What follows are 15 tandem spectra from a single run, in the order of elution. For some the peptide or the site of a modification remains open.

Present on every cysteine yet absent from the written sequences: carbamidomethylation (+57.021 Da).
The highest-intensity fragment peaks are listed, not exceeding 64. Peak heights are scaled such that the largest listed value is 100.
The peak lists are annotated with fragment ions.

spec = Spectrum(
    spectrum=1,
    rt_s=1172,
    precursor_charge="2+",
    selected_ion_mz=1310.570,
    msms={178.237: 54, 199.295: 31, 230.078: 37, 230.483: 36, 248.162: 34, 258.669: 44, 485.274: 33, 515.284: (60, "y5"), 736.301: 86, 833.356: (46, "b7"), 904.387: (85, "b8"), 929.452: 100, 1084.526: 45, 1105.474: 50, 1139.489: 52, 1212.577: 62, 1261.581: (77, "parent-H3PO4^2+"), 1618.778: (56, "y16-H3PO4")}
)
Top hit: HQEETAHAPGQPLHCSTGS(ph)PGDVK
Confidence: 0.40
Alternative assignments: HQEETAHAPGQPLHCS(ph)TGSPGDVK [0.15]; HQEETAHAPGQPLHCST(ph)GSPGDVK [0.05]; something unlisted [0.40]
The site of the modification is ambiguous.

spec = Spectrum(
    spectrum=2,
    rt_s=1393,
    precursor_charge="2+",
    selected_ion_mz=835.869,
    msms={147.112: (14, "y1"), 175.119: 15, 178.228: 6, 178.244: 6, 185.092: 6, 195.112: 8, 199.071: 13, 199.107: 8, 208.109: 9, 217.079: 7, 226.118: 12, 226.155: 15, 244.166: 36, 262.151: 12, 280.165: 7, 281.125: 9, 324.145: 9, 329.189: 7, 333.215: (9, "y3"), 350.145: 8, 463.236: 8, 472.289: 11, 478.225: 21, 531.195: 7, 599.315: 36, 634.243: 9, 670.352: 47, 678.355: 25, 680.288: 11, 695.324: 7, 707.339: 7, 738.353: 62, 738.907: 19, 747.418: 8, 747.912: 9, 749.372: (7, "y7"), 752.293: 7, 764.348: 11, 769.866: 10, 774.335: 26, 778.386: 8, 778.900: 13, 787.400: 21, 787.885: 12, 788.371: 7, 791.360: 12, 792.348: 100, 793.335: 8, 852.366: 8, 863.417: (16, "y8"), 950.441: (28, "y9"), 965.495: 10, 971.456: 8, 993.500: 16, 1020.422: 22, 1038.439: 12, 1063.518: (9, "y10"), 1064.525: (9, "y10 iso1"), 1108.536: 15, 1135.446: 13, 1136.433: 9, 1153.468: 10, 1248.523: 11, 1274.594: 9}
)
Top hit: AASS(ph)PNLSNGETESVK
Confidence: 0.80
Alternative assignments: AAS(ph)SPNLSNGETESVK [0.10]
The site of the modification is ambiguous.

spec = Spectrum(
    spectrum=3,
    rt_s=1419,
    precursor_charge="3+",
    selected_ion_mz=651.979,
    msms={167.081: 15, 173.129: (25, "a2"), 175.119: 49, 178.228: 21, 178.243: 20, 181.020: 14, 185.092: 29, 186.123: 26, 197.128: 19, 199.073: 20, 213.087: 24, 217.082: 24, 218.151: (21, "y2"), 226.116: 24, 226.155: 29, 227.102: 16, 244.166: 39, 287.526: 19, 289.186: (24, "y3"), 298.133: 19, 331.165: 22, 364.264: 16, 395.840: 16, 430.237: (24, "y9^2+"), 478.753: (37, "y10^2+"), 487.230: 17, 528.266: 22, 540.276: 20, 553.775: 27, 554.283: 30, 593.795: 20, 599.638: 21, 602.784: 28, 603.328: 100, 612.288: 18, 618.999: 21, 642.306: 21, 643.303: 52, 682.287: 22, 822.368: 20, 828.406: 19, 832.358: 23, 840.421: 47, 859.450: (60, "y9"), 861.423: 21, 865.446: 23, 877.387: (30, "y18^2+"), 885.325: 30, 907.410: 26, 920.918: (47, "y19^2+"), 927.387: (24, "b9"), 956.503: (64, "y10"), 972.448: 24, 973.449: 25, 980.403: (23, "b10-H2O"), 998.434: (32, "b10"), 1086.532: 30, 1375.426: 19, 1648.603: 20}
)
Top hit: ISEDSNHGSAPPSLASDAAK
Confidence: 0.90
Alternative assignments: none in contention
Molecular formula: C80H128N24O33 | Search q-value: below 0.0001

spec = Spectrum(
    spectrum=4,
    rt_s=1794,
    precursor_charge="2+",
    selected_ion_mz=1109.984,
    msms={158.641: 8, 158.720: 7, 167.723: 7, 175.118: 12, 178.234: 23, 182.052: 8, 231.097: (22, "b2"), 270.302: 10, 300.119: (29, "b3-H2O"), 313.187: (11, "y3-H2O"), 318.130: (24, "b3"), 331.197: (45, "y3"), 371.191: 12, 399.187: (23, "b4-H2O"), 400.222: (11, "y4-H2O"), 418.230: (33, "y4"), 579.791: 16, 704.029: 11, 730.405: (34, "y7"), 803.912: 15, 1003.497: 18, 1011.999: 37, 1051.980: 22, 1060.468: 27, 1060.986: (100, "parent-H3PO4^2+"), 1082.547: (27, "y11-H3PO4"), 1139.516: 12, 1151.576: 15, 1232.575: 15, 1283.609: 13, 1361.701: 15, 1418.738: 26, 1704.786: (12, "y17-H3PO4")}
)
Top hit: TESVTSGPLS(ph)PEGS(ph)PSKSPSK
Confidence: 0.55
Alternative assignments: TESVTS(ph)GPLSPEGS(ph)PSKSPSK [0.20]; TESVT(ph)SGPLSPEGS(ph)PSKSPSK [0.05]; something unlisted [0.20]
The site of the modification is ambiguous.

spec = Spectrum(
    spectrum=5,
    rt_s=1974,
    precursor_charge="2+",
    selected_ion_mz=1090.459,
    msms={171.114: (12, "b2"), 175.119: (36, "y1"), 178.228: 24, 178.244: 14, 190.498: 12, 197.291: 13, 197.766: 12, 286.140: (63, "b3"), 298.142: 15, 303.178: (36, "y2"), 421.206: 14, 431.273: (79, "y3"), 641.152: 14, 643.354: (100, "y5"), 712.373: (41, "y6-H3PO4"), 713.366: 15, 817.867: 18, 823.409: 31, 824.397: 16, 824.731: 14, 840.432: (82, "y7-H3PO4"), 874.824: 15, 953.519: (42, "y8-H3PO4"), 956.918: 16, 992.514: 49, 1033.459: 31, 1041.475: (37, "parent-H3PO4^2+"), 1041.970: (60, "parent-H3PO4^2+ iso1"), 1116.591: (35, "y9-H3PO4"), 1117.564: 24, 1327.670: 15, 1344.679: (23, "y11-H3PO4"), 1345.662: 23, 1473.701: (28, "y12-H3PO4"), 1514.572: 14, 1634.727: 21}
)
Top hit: VADYCENNYIQS(ph)PDKQR
Confidence: 0.99
Alternative assignments: none in contention
Molecular formula: C88H135N26O35PS

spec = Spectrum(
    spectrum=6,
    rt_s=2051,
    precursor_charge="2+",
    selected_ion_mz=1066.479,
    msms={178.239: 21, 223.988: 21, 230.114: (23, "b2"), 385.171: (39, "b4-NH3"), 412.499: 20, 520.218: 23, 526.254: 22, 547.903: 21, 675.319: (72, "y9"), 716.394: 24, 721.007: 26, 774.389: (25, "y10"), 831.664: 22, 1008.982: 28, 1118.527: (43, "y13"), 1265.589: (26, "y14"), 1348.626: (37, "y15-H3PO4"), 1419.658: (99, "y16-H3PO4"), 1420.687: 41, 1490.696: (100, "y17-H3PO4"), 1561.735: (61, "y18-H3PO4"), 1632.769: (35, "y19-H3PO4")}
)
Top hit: QTTAAAAAT(ph)FSEQVGGGSGGAGR
Confidence: 0.90
Alternative assignments: none in contention
Molecular formula: C83H135N28O36P

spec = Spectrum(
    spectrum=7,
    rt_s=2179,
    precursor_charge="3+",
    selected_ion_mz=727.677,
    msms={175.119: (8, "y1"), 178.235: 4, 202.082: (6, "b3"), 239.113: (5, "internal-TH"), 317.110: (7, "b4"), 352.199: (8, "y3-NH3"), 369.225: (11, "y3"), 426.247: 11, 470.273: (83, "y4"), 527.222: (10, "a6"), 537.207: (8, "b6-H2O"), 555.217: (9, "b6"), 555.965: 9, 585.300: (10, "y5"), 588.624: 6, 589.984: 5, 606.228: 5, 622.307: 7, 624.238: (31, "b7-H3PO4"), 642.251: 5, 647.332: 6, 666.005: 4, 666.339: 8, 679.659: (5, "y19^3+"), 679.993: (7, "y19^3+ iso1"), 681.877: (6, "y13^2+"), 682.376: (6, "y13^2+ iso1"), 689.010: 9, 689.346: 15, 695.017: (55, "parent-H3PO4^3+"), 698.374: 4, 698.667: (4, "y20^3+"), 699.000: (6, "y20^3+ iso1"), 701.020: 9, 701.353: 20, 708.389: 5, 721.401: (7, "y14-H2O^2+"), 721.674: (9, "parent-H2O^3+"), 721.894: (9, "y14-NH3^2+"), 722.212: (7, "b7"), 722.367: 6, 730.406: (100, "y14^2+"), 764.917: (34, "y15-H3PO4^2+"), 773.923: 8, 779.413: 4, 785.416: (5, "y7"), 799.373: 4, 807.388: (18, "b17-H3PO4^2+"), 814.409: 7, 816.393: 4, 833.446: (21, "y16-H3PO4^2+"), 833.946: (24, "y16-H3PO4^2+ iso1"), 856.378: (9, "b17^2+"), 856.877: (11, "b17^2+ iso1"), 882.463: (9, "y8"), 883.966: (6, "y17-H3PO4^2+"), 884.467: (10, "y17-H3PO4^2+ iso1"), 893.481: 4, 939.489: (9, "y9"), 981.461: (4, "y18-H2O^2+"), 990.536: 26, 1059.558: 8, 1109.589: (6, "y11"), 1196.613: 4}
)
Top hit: SGGDTHS(ph)PPRGLGPSIDTPPR
Confidence: 0.99
Alternative assignments: none in contention
Molecular formula: C88H142N29O34P | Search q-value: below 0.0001

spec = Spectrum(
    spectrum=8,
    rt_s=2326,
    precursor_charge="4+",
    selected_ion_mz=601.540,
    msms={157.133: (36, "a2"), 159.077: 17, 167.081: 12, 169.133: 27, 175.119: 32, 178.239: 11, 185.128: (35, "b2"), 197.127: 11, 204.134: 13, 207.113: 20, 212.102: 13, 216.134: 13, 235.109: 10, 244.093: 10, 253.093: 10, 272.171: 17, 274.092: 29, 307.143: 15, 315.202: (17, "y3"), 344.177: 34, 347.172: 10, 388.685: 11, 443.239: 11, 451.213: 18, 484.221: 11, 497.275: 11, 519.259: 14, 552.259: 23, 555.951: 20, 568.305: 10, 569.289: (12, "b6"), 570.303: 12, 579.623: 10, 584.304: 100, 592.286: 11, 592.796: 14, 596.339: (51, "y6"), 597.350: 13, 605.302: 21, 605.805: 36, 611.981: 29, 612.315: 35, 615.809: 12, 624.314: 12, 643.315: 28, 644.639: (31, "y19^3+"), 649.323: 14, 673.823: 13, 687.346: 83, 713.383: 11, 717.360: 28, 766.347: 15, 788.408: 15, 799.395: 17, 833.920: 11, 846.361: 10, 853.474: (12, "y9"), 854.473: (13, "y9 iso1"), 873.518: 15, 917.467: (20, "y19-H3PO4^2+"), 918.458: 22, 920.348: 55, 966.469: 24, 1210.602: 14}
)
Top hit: LATGEPAS(ph)PHDSLGHSGLPPSPAK
Confidence: 0.65
Alternative assignments: LATGEPASPHDS(ph)LGHSGLPPSPAK [0.20]
The site of the modification is ambiguous.

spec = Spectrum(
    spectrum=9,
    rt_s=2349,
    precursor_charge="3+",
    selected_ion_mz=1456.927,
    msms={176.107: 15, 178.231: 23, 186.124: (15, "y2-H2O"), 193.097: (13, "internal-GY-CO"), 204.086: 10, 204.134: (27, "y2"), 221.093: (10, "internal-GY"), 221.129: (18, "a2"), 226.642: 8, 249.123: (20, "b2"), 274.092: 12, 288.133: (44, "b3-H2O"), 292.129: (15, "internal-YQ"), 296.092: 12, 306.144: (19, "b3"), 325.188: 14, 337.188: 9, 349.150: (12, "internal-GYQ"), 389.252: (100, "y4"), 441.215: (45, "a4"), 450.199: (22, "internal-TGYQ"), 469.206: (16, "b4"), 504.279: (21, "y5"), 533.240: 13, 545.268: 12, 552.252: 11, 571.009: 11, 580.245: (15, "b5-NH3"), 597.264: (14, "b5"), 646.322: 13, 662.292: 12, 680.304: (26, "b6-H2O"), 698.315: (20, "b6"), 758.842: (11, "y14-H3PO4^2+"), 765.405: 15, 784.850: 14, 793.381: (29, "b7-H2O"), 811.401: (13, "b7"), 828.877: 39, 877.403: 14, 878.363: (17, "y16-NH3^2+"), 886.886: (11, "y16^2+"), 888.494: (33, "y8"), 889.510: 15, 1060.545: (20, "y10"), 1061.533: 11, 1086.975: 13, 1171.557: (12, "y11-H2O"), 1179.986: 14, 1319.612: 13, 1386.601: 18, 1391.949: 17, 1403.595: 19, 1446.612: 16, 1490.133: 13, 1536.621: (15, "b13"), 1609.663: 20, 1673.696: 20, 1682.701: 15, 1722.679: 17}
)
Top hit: FTGYQTIQQQS(ph)SSETEGEGGNTADASS(ph)EEEGDRVEDGKGK
Confidence: 0.15
Alternative assignments: FTGYQTIQQQSSS(ph)ETEGEGGNTADASS(ph)EEEGDRVEDGKGK [0.15]; FTGYQTIQQQSS(ph)SETEGEGGNTADASS(ph)EEEGDRVEDGKGK [0.15]; FTGYQTIQQQSSSET(ph)EGEGGNTADASS(ph)EEEGDRVEDGKGK [0.10]; something unlisted [0.45]
The site of the modification is ambiguous.

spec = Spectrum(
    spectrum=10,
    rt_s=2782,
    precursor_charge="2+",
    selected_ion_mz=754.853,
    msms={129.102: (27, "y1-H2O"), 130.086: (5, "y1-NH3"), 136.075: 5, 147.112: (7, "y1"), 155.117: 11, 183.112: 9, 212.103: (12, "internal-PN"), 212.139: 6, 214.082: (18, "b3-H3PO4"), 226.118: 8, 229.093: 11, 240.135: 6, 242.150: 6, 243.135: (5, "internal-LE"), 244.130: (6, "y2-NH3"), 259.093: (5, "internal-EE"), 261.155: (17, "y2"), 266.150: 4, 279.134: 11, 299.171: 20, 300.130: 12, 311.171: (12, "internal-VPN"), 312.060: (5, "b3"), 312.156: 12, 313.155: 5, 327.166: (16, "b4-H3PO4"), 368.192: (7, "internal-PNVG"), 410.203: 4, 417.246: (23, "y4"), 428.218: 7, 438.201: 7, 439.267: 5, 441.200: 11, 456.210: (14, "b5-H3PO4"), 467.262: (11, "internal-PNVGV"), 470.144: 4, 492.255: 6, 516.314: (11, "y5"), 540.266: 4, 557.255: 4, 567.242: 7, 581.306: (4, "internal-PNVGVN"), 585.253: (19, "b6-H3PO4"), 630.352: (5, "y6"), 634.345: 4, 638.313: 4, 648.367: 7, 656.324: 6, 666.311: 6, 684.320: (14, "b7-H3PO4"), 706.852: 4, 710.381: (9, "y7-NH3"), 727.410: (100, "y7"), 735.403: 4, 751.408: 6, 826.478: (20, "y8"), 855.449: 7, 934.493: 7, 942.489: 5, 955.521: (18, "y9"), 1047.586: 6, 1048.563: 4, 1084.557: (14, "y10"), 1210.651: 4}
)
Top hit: SGS(ph)LEEVPNVGVNK
Confidence: 0.80
Alternative assignments: S(ph)GSLEEVPNVGVNK [0.15]
The site of the modification is ambiguous.

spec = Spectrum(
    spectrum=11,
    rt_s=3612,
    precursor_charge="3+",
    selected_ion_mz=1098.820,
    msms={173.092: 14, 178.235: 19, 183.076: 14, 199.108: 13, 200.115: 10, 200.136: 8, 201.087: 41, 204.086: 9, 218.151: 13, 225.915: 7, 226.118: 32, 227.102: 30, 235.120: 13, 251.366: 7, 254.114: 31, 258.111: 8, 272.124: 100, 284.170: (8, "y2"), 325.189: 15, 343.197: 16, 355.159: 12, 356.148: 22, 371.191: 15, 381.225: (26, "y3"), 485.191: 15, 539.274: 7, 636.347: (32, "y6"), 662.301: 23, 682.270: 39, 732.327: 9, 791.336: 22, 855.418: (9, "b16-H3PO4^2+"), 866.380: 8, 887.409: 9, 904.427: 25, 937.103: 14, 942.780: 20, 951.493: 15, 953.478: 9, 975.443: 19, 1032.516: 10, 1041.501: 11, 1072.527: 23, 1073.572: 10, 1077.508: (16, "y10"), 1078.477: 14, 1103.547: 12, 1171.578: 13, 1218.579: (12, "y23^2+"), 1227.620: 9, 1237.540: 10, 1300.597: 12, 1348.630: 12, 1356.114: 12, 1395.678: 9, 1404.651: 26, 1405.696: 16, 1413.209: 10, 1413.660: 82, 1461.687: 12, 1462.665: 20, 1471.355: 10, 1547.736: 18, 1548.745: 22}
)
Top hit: T(ph)PSELHNDNFSLSTIAEGSHPNDDPSAPHK
Confidence: 0.20
Alternative assignments: TPS(ph)ELHNDNFSLSTIAEGSHPNDDPSAPHK [0.20]; TPSELHNDNFS(ph)LSTIAEGSHPNDDPSAPHK [0.05]; TPSELHNDNFSLSTIAEGS(ph)HPNDDPSAPHK [0.05]; something unlisted [0.50]
The site of the modification is ambiguous.

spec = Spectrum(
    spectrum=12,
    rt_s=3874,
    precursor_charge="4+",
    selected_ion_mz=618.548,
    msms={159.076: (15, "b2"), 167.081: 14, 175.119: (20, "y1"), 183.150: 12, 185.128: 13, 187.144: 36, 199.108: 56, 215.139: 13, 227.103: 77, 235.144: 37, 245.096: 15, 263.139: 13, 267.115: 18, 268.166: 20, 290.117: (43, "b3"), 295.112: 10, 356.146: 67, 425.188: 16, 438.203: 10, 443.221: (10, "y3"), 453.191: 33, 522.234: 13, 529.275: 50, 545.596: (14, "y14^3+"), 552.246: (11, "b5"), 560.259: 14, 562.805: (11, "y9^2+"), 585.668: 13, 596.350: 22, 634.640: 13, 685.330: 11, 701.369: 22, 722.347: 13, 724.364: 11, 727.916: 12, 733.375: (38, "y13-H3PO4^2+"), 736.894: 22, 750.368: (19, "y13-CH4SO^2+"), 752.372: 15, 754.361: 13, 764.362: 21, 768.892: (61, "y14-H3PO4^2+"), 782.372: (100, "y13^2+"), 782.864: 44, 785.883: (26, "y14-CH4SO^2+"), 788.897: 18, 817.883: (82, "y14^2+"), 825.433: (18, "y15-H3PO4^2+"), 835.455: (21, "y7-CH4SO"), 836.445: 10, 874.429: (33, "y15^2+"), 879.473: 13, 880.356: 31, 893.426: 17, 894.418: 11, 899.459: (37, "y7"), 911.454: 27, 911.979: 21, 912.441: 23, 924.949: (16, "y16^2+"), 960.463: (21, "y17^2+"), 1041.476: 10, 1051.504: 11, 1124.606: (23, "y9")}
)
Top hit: TGMYVATLAGSQS(ph)PKPLM(ox)VHMR
Confidence: 0.75
Alternative assignments: TGMYVATLAGS(ph)QSPKPLM(ox)VHMR [0.20]
The site of the modification is ambiguous.

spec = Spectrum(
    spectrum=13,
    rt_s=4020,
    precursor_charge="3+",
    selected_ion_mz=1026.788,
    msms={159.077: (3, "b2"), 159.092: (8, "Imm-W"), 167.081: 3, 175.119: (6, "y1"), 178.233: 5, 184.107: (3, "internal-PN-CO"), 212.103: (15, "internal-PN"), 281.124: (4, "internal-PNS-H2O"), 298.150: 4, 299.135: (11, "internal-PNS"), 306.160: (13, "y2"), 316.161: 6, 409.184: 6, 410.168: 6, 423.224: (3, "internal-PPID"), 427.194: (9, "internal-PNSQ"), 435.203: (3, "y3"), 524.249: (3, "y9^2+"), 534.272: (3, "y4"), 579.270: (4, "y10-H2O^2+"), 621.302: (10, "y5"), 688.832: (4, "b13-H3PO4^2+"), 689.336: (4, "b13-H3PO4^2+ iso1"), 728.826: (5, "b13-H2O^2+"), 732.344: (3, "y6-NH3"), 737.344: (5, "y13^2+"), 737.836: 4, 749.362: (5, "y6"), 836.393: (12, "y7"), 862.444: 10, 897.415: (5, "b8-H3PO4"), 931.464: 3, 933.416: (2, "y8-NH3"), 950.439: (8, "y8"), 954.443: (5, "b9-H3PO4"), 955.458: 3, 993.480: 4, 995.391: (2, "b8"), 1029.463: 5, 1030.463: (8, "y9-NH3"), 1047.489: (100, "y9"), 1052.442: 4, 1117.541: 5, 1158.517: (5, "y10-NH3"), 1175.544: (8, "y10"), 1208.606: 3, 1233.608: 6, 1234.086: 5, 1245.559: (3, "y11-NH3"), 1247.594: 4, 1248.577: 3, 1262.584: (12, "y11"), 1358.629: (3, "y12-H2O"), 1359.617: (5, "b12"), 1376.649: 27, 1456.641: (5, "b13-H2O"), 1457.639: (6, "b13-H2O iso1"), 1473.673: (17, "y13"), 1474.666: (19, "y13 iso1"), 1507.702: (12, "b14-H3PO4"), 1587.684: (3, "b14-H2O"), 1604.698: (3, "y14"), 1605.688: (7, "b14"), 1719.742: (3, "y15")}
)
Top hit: TGTWS(ph)PERGPPIDMPNSQPNSQSVEMR
Confidence: 0.75
Alternative assignments: TGT(ph)WSPERGPPIDMPNSQPNSQSVEMR [0.20]
The site of the modification is ambiguous.

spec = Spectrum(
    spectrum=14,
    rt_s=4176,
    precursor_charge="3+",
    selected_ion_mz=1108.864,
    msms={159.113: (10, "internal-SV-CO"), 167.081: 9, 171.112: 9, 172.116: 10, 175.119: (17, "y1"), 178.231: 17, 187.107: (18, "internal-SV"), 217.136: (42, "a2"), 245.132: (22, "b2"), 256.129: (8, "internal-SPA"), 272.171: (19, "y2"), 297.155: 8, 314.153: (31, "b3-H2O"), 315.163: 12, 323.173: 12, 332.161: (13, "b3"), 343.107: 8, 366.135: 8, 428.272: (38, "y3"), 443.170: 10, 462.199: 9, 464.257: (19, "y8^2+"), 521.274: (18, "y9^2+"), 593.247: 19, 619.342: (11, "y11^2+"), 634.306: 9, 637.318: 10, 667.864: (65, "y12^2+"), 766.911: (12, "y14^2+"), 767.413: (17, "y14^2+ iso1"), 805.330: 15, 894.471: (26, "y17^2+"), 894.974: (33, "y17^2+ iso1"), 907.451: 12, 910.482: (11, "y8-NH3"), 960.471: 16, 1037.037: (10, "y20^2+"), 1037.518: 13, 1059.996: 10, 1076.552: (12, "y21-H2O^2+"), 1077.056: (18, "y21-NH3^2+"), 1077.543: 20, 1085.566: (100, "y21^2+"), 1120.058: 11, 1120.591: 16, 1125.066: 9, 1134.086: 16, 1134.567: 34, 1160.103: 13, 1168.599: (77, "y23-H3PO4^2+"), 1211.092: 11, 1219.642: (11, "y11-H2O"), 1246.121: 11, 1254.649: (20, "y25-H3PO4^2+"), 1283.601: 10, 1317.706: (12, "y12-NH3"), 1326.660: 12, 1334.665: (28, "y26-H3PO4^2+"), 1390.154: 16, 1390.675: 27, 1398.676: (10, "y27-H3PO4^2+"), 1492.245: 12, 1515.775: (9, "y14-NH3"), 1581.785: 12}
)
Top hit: MLSVQCATPS(ph)PPTSPASPTPPVNPLSSDRPR
Confidence: 0.98
Alternative assignments: none in contention
Molecular formula: C138H227N40O49PS2

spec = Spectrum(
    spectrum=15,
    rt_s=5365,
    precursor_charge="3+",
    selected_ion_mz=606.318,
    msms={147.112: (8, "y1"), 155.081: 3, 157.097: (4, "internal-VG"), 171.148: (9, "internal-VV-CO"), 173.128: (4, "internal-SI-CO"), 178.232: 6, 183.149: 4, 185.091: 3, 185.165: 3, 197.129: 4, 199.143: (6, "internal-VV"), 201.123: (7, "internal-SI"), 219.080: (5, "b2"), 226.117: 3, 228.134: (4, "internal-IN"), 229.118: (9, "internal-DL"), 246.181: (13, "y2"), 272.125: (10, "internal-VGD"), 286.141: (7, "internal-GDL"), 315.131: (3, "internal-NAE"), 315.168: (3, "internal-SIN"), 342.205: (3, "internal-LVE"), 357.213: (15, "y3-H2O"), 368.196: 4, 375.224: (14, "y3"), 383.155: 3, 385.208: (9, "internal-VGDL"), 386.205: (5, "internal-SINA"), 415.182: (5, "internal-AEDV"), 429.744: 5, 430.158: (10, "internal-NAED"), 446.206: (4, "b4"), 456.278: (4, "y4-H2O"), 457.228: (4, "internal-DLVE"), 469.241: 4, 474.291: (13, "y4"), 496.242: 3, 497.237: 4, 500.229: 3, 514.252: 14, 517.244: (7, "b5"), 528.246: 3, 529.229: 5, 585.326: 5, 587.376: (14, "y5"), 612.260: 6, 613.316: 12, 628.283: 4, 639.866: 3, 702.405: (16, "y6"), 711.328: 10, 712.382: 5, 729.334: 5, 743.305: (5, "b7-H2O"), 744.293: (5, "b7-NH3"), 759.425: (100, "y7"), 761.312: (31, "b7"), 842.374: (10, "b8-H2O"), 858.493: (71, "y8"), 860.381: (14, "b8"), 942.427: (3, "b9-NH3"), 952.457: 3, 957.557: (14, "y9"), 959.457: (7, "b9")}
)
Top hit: MSINAEDVVVGDLVEVK
Confidence: 0.99
Alternative assignments: none in contention
Molecular formula: C78H133N19O28S | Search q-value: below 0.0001

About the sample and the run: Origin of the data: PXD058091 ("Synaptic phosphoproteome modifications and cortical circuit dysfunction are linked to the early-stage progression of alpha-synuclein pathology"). The sample was prepared from Mus musculus. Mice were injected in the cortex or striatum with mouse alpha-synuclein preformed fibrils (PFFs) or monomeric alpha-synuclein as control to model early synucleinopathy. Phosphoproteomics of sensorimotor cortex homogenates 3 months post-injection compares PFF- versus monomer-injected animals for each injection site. Experimental condition: strain: C57; material: sensorimotor cortex homogenate; treatment: alpha-synuclein preformed fibrils; time: 3 months post-injection; extract: phosphopeptide enrichment (PolyMAC). The protease here was trypsin. Mass spectrometer Orbitrap Fusion Lumos, fragmentation HCD.